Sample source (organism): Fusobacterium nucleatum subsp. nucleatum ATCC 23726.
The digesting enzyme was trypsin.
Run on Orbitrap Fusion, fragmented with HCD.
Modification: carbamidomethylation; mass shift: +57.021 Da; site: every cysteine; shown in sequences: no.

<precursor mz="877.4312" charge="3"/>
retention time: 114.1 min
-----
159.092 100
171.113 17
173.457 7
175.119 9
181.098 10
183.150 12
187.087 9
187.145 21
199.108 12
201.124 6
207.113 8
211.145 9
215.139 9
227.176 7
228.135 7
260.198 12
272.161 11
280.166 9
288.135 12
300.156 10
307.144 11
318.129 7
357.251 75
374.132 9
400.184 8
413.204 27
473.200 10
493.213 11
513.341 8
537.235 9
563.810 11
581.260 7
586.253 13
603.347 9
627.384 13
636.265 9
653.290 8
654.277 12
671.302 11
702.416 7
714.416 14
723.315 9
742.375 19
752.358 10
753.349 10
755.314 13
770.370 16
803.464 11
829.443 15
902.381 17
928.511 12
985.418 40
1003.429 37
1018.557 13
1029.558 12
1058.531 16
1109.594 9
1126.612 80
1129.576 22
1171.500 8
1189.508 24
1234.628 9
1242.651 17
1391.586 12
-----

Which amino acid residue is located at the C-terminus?
Lysine, written K.

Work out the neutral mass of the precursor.
2629.272 Da, where the mass equals 3 times (m/z − 1.00728).

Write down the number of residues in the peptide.
24 amino acid residues.

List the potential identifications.
1. WSHN[Deamidated]SAAFTWMALPTVDSNGVPLK, probable

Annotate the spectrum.
  260.198 y2
  357.251 y3
  513.341 y5
  627.384 y6
  714.416 y7
  829.443 y8
  928.511 y9
  1029.558 y10
  1126.612 y11
  563.810 y11++
  755.314 b7
  902.381 b8
  1003.429 b9
  1189.508 b10
  1391.586 b12
  1109.594 y11-NH3
  985.418 b9-H2O
  493.213 b9-H2O++
  1171.500 b10-H2O
  586.253 b10-H2O++
  171.113 internal PT-CO
  181.098 internal PT-H2O
  183.150 internal LP-CO
  199.108 internal PT
  201.124 internal TV
  211.145 internal LP
  288.135 internal TW
  318.129 internal WM
  374.132 internal DSNG
  413.204 internal PTVD
  159.092 imm. W

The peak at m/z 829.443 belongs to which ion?
The identity of the m/z 829.443 peak is y8: the last 8 residues (DSNGVPLK), charge 1+.

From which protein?
Fusobacterium outer membrane protein family (HMPREF0397_1154, D5RD69), residues 1545 to 1568.

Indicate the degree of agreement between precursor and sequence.
The expected m/z is 877.4284, making the error +3.1 ppm.

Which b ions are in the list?
b7, b8, b9, b10 and b12.